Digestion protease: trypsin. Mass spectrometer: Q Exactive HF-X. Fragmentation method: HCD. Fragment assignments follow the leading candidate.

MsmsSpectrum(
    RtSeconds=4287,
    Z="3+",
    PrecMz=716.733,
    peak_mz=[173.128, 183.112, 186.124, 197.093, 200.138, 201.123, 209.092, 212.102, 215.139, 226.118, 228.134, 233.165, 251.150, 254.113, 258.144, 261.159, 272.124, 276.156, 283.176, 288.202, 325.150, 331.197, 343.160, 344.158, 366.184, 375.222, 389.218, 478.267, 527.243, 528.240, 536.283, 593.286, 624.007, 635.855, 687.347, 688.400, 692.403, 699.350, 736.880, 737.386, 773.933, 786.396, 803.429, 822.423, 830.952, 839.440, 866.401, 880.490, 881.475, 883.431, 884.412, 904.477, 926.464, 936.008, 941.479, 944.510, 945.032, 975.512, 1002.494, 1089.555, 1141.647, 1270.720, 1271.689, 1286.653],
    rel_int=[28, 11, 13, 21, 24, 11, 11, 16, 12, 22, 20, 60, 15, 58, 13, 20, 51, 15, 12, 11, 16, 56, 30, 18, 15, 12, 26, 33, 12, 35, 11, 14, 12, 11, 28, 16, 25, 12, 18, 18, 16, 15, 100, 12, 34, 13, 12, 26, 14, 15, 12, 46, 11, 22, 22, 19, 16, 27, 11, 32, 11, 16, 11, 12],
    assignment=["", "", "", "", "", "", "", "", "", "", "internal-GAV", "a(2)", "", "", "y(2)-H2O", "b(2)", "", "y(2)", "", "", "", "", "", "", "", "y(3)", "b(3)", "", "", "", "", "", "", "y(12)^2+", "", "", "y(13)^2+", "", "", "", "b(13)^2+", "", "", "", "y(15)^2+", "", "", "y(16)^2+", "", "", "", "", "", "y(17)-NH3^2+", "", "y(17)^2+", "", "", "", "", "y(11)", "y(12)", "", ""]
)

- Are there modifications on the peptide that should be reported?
  No.

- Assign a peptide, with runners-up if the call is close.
  FIQVNYLENGIVRGAVVEK [99%]

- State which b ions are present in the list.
  b2, b3 and b13.

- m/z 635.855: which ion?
  m/z: 635.855 | Ion: y(12)^2+ | Description: the last 12 residues (ENGIVRGAVVEK), charge 2+

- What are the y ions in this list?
  y2, y3, y11, y12, y13, y15, y16 and y17.

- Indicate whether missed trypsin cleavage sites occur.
  1, on the C-terminal side of R13.